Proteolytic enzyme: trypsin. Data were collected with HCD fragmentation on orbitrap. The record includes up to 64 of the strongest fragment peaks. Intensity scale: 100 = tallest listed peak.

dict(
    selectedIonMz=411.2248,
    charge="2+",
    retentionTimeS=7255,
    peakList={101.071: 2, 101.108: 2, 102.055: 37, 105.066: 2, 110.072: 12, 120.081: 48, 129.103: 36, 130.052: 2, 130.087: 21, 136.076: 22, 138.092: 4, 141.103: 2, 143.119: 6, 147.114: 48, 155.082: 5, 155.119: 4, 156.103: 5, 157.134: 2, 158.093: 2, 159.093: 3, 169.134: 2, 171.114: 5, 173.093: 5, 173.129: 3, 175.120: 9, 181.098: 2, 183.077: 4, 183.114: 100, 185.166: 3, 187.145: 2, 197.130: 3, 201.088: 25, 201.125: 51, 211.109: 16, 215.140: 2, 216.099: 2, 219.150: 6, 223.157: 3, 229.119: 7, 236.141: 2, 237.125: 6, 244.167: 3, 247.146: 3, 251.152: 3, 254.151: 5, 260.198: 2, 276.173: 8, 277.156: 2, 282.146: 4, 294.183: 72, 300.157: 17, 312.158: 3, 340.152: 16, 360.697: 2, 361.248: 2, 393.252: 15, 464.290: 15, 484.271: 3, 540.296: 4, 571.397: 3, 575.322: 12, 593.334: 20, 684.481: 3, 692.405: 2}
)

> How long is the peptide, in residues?
Length: 7 residues.

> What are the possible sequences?
EVEAVFK
Confidence: 99%
Lower-ranked matches: n/a

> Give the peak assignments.
101.108 is imm K; 102.055 is a1+; 120.081 is imm F; 129.103 is y1-H2O+; 130.087 is y1-NH3+; 143.119 is int. AV-CO; 147.114 is y1+; 171.114 is int. AV; 173.093 is int. EA-CO; 183.077 is int. EA-H2O; 201.088 is int. EA; 201.125 is a2+; 211.109 is b2-H2O+; 219.150 is int. VF-CO; 229.119 is b2+; 247.146 is int. VF; 276.173 is y2-H2O+; 277.156 is y2-NH3+; 282.146 is int. VEA-H2O; 294.183 is y2+; 300.157 is int. VEA; 340.152 is b3-H2O+; 393.252 is y3+; 464.290 is y4+; 575.322 is y5-H2O+; 593.334 is y5+; 692.405 is y6+

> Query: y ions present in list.
y1, y2, y3, y4, y5 and y6.

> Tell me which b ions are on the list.
b2.

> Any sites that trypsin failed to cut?
Zero.

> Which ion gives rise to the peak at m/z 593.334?
The signal at m/z 593.334 is annotated y5+: the last 5 residues (EAVFK), charge 1+.